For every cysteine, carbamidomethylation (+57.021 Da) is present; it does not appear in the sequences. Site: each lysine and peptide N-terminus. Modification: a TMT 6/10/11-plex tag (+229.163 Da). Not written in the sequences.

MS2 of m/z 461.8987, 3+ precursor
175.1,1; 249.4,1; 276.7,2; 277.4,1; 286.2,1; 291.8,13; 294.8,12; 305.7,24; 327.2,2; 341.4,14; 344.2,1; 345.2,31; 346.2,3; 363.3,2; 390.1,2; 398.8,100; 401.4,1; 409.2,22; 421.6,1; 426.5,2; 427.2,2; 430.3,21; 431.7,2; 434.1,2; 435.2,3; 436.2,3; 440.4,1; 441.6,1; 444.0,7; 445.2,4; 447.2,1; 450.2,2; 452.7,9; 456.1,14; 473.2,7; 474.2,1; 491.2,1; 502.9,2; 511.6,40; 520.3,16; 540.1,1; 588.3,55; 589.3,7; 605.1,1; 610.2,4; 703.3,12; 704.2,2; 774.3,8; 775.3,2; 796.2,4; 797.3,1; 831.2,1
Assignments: 294.8: y5(2+) | 305.7: b3(2+) | 341.4: b4(2+) or y9-H2O(3+) | 345.2: b1 | 363.3: y3 | 398.8: b5(2+) | 511.6: b7(2+) | 520.3: y9(2+) | 588.3: y5 | 589.3: y5 13C | 610.2: b3 | 703.3: y6 | 704.2: y6 13C | 774.3: y7 | 775.3: y7 13C | 796.2: b5 | 797.3: b5 13C
Peptide: DQHADPQTSR (99%)
Mods: only the fixed ones; Backbone bonds with an ion: 5 of 9; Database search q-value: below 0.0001; Species: Mus musculus; Stretches of unproven order: Q2-H3, P6-Q7, T8-R10

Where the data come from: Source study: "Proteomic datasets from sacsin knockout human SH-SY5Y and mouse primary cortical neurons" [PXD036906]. The sample is from Mus musculus. The proteins underwent trypsin digestion. Fragmentation = CID. Fragment m/z values are accurate only to about 0.5.